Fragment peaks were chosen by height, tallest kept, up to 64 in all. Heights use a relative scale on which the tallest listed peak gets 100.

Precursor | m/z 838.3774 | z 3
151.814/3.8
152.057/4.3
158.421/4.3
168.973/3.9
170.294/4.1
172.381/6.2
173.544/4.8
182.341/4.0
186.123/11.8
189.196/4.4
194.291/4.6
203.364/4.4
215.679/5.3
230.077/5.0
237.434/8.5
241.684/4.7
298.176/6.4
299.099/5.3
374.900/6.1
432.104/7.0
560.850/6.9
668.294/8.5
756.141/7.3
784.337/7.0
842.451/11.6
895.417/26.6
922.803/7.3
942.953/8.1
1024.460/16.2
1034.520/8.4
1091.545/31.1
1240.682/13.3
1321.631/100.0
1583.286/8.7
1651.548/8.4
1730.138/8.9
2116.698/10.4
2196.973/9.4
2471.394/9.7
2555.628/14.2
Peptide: MEGGSTEIGAQMPSLEGGLSTSDMK
Estimated confidence: 60%
Marked peaks:
668.294: y6
895.417: y9
1024.460: y10
1321.631: y13
298.176: internal-PSL

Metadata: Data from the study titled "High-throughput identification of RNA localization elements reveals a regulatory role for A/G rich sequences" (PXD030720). The analysed material came from Mus musculus. Recorded for this sample: material: RNA pull-down eluate from differentiated neuronal cell lysate; extract: desthiobiotinylated RNA affinity purification. Peptides were generated by digestion with trypsin. The instrument in this experiment was Q Exactive HF. Multiply charged fragments may be listed at their singly charged m/z, since the data were charge-deconvoluted.